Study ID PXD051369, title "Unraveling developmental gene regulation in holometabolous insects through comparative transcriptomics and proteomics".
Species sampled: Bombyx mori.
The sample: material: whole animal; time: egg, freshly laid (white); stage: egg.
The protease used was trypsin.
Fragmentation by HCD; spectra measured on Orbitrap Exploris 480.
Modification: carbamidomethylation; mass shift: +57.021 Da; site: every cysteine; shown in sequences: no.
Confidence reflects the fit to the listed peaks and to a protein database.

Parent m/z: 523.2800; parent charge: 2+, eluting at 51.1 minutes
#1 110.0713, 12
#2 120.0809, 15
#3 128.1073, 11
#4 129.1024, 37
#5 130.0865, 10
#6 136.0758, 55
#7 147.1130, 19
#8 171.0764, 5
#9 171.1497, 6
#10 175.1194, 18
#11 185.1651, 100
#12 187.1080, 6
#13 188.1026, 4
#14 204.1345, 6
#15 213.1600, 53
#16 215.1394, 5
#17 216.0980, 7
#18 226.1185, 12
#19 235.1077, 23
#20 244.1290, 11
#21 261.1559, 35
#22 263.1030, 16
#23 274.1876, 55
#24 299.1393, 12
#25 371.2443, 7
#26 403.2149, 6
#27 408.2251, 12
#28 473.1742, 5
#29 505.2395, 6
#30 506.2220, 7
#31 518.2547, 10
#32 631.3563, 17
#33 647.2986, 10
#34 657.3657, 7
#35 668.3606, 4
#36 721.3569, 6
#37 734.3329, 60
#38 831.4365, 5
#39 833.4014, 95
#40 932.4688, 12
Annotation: 175.12 y1, 274.19 y2, 518.25 y4, 647.30 y5, 734.33 y6, 833.40 y7, 932.47 y8, 213.16 b2, 185.17 a2, 187.11 int VS
Match: LVVSEEDVR
Estimated probability: 0.99
Precursor error: +0.3 ppm; Matched intensity: 52%; Backbone bonds with an ion: 7 of 8; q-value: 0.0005; Stretches of unproven order: E6-D7